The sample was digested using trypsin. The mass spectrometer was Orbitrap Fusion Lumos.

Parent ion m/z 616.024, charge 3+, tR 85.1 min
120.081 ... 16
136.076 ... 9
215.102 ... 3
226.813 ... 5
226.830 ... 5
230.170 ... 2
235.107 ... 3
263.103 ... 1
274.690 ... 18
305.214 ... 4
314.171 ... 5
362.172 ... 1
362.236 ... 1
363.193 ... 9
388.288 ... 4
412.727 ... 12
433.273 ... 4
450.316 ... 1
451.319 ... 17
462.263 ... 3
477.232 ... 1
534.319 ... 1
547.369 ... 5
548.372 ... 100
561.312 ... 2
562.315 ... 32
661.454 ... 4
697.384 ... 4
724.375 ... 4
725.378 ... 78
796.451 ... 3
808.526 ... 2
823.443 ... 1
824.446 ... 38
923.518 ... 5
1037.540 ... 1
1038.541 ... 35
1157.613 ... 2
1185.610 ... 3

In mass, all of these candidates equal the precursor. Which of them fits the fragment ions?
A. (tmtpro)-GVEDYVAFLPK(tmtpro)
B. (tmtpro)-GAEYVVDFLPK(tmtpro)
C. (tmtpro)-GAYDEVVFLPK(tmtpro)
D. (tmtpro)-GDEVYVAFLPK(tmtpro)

Option B, (tmtpro)-GAEYVVDFLPK(tmtpro). Matches (b and y ions) = 8 for A, 13 for B, 9 for C and 8 for D.

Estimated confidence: 0.99
Annotated peaks: 451.32 (y1) | 548.37 (y2) | 274.69 (y2(2+)) | 661.45 (y3) | 808.53 (y4) | 362.24 (b1) | 433.27 (b2) | 562.32 (b3) | 725.38 (b4) | 824.45 (b5) | 923.52 (b6) | 1038.54 (b7) | 1185.61 (b8) | 534.32 (a3) | 697.38 (a4) | 796.45 (a5) | 1157.61 (a8) | 215.10 (internal-VD) | 235.11 (internal-DF-28) | 263.10 (internal-DF) | 314.17 (internal-VVD) | 362.17 (internal-VDF) | 477.23 (internal-YVVD) | 120.08 (imm F) | 136.08 (imm Y) | 305.21 (whole tag)